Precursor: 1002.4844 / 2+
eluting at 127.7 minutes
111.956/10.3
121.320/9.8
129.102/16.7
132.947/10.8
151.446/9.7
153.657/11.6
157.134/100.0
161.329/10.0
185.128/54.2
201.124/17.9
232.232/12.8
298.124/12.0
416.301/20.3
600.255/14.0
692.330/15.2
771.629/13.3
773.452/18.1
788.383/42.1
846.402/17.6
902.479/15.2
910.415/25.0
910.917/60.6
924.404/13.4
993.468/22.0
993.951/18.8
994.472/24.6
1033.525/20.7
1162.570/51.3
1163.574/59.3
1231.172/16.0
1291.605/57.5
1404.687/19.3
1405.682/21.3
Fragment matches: 416.301 [y3+], 773.452 [y6+], 902.479 [y7+], 1033.525 [y8+], 1162.570 [y9+], 1291.605 [y10+], 1404.687 [y11+], 788.383 [y13++], 910.415 [y15++], 185.128 [b2+], 600.255 [b6+], 129.102 [y1-H2O+], 157.134 [a2+], 993.468 [prec-H2O++], 993.951 [prec-NH3++], 1163.574 [y9+ iso1], 1405.682 [y11+ iso1]
Plausible peptides:
#1 AIEDGNLEEMEEEVRLK | almost certain, 99%
Modified residues: none | Calculated monoisotopic mass: 2002.9517 Da | Precursor mass error: +1.3 ppm | Protein match: SWI/SNF-related matrix-associated actin-dependent regulator of chromatin subfamily A member 2 (SMARCA2, P51531) | Organism: Homo sapiens | Residues the ladder does not order: A1-I2, E3-D4, G5-N6, E12-V14, R15-K17

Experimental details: The sample was prepared from Homo sapiens. The sample: method: Q Exactive, LC-MS/MS. Digestion: trypsin. Fragmented using HCD.